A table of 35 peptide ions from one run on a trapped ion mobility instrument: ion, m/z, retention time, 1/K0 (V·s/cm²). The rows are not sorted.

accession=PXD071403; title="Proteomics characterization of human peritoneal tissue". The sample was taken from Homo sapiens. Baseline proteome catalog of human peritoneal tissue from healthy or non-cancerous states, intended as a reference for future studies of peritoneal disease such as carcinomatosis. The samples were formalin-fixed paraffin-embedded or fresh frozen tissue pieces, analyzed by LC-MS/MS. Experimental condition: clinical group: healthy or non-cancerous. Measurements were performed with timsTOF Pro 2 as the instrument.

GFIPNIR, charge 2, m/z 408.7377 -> 1/K0 0.762, RT 42.8 min
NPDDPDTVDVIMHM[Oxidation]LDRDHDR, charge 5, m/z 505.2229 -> 1/K0 0.765, RT 58.7 min
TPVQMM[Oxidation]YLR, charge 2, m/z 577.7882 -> 1/K0 0.909, RT 33.4 min
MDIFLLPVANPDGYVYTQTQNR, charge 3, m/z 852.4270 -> 1/K0 1.037, RT 79.8 min
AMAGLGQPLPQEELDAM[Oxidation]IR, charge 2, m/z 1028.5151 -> 1/K0 1.179, RT 57.9 min
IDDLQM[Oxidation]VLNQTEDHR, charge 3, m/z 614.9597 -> 1/K0 0.863, RT 51.6 min
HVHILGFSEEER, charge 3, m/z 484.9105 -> 1/K0 0.809, RT 28.4 min
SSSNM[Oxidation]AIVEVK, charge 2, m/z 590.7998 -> 1/K0 0.923, RT 15.3 min
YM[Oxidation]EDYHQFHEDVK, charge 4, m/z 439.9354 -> 1/K0 0.775, RT 18.7 min
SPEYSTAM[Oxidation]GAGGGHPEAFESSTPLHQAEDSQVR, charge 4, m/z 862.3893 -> 1/K0 1.058, RT 31.9 min
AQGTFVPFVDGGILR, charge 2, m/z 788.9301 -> 1/K0 1.034, RT 70.1 min
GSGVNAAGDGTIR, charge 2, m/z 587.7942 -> 1/K0 0.888, RT 10.5 min
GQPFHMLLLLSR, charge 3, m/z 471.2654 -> 1/K0 0.739, RT 66.7 min
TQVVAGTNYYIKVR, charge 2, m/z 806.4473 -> 1/K0 1.151, RT 31.9 min
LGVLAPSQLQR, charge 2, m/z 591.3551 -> 1/K0 0.910, RT 36.3 min
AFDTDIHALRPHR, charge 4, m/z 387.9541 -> 1/K0 0.750, RT 22.2 min
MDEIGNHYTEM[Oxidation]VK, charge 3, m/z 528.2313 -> 1/K0 0.815, RT 21.3 min
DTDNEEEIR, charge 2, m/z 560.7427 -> 1/K0 0.906, RT 9.2 min
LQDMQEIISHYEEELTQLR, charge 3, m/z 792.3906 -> 1/K0 0.931, RT 83.5 min
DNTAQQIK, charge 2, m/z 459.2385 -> 1/K0 0.811, RT 5.5 min
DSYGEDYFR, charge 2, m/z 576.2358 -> 1/K0 0.896, RT 38.2 min
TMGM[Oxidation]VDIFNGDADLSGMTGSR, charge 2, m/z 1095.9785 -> 1/K0 1.216, RT 68.5 min
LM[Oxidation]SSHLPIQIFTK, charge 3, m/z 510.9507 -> 1/K0 0.805, RT 49.4 min
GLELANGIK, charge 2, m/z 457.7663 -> 1/K0 0.802, RT 31.5 min
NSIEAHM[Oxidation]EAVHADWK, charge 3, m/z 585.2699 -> 1/K0 0.854, RT 18.0 min
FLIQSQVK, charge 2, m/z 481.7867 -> 1/K0 0.839, RT 29.3 min
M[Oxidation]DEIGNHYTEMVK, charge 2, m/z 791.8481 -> 1/K0 1.054, RT 26.4 min
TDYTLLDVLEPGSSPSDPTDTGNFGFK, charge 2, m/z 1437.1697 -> 1/K0 1.382, RT 81.8 min
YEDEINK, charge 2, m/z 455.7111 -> 1/K0 0.820, RT 8.1 min
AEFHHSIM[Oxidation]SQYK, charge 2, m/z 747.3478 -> 1/K0 1.031, RT 8.5 min
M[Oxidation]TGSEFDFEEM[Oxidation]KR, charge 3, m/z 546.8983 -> 1/K0 0.852, RT 25.8 min
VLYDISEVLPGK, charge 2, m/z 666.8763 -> 1/K0 0.986, RT 61.9 min
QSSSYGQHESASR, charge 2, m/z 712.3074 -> 1/K0 0.956, RT 4.2 min
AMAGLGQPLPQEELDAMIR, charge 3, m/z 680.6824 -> 1/K0 0.905, RT 69.7 min
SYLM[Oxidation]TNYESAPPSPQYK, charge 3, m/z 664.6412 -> 1/K0 0.948, RT 35.1 min